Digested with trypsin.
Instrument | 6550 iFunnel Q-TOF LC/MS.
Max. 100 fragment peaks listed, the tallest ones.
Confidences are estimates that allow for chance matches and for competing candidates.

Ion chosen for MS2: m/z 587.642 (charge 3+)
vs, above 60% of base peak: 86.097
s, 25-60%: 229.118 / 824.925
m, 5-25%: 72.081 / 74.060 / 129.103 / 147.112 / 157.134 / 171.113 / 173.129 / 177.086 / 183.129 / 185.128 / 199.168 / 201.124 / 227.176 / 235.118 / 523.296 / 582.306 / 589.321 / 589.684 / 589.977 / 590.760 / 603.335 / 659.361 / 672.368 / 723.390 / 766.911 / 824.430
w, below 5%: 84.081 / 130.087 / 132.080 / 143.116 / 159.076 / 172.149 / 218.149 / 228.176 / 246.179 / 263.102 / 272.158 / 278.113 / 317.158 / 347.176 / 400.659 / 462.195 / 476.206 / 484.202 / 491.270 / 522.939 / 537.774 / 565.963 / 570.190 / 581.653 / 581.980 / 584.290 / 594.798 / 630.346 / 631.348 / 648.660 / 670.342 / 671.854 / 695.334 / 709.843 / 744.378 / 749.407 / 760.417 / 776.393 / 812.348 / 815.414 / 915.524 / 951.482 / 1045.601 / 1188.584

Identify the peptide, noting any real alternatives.
IDSWDVVFKPENIAK
Confidence: confident

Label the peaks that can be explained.
72.081 (V immonium) | 74.060 (y1++) | 84.081 (K-NH3 immonium) | 86.097 (L/I immonium) | 129.103 (y1-H2O) | 130.087 (y1-NH3) | 147.112 (y1) | 157.134 (internal IA-CO) | 185.128 (internal IA) | 201.124 (a2) | 218.149 (y2) | 229.118 (b2) | 523.296 (y9++) | 630.346 (y11++) | 723.390 (y12++) | 766.911 (y13++) | 815.414 (y14-H2O++) | 824.430 (y14++) | 824.925 (y14++ iso1) | 1045.601 (y9)

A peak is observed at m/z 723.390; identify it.
The peak at m/z 723.390 comes from y12++, that is, the last 12 residues (WDVVFKPENIAK), charge 2+.